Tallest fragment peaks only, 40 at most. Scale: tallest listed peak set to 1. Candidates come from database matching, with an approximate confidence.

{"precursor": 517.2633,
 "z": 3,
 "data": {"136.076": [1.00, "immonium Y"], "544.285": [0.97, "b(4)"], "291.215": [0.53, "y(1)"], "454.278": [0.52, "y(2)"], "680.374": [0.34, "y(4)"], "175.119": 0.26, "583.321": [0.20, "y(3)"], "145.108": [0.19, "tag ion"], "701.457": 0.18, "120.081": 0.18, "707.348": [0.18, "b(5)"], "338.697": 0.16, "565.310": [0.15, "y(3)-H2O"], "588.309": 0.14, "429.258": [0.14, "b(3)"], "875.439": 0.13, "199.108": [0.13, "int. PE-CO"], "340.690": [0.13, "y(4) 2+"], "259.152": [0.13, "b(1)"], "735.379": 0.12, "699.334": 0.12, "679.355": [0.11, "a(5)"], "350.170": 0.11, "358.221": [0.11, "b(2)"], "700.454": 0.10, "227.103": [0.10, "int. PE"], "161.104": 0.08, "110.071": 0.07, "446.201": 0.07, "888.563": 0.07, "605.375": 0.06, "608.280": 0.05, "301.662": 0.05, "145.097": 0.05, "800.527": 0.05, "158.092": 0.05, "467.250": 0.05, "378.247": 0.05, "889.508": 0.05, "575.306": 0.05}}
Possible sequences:
#1 (+144.10)-NVADYYPEYK(+144.10) (0.99)
Modifications: an iTRAQ 4-plex tag on the N-terminus and an iTRAQ 4-plex tag on K10; Monoisotopic mass: 1548.7704 Da; Error: -1.5 ppm; Intensity explained: 68%; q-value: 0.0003; Protein's organism: Mus musculus; Stretches of unproven order: none

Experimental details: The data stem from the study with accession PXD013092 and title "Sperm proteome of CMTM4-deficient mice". The material is from Mus musculus. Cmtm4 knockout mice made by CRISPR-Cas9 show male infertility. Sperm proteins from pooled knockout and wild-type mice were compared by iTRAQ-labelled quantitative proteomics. Conditions of this sample: material: sperm; itraq mix: Cmtm4 knockout and wild type. For digestion, trypsin was used. Measured on Q Exactive.